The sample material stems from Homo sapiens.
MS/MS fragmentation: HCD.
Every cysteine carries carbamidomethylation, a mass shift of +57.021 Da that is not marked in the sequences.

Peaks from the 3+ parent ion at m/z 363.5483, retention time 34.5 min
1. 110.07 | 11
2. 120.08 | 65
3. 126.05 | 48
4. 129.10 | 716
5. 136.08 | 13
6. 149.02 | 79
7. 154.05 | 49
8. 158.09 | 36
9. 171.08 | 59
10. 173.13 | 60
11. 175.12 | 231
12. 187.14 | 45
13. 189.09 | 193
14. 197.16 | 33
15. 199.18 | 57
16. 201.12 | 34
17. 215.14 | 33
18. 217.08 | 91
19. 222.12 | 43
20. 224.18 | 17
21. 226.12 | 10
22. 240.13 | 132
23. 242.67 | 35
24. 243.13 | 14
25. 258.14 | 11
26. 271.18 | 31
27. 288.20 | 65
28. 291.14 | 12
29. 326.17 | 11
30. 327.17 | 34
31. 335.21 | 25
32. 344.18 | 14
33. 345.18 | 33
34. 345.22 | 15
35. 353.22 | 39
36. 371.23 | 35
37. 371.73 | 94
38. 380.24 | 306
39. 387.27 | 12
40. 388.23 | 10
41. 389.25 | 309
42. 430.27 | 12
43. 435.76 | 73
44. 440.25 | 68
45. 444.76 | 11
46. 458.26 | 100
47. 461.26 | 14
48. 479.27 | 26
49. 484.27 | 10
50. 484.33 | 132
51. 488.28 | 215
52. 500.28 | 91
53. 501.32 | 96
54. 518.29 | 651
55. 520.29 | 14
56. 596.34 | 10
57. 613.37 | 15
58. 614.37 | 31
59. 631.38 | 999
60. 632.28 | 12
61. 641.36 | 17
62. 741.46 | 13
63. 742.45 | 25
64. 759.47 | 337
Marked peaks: 631.38: y5, 518.29: y4, 759.47: y6, 389.25: y3, 380.24: y6++, 175.12: y1, 488.28: y8++, 189.09: int(SE-CO), 240.13: int(EK-H2O), 458.26: b4, 371.73: y6-NH3++, 500.28: y4-H2O, 217.08: int(SE), 435.76: y7-H2O++, 440.25: b4-H2O, 288.20: y2, 173.13: a2, 187.14: int(TL-CO), 158.09: y1-NH3, 371.23: y6-H2O++, 327.17: int(SEK-H2O), 201.12: b2, 215.14: int(TL), 345.18: int(SEK), 271.18: y2-NH3, 479.27: y8-H2O++, 742.45: y6-NH3, 613.37: y5-H2O, 344.18: int(LET), 243.13: int(LE), 741.46: y6-H2O, 430.27: a4, 326.17: int(LET-H2O), 258.14: int(EK), 444.76: y7++
Shortlist: {"ISEKLETLR": 0.99}
Formula: C47H85N13O16; Precursor error: -0.6 ppm; Cleavages seen: 8 of 8; Protein match: DnaJ homolog subfamily C member 10 (DNAJC10, Q8IXB1); Order taken from the database: none